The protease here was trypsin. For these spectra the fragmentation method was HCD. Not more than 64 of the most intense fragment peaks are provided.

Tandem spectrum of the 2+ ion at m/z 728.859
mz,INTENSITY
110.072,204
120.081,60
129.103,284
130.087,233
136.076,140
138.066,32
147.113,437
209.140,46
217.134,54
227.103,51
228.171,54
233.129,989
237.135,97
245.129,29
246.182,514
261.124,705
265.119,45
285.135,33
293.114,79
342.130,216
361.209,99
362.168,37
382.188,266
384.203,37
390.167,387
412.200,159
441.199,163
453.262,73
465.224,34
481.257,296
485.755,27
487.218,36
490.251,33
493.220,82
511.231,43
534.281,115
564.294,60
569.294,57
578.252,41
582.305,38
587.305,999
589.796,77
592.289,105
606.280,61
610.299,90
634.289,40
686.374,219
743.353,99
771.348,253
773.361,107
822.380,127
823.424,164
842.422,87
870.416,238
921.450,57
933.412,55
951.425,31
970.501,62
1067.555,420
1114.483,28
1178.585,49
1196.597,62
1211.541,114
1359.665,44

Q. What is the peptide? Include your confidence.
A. {"PYEPFHVPEDVK": "secure, 99%"}

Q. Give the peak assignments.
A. {"147.11": "y1", "246.18": "y2", "361.21": "y3", "490.25": "y4", "587.31": "y5", "686.37": "y6", "970.50": "y8", "485.76": "y8²⁺", "1067.56": "y9", "534.28": "y9²⁺", "1196.60": "y10", "1359.67": "y11", "261.12": "b2", "390.17": "b3", "487.22": "b4", "634.29": "b5", "771.35": "b6", "870.42": "b7", "1211.54": "b10", "129.10": "y1-H2O", "130.09": "y1-NH3", "228.17": "y2-H2O", "569.29": "y5-H2O", "1178.59": "y10-H2O", "589.80": "y10-H2O²⁺", "233.13": "a2", "362.17": "a3", "743.35": "a6", "842.42": "a7", "209.14": "internal HV-CO", "217.13": "internal PF-CO", "227.10": "internal EP", "237.14": "internal HV", "245.13": "internal PF", "265.12": "internal YE-CO", "285.14": "internal FH", "293.11": "internal YE", "342.13": "internal PED", "382.19": "internal PFH", "384.20": "internal FHV", "441.20": "internal VPED", "481.26": "internal PFHV", "511.23": "internal EPFH", "110.07": "immonium H", "120.08": "immonium F", "136.08": "immonium Y"}

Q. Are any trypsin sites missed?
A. None.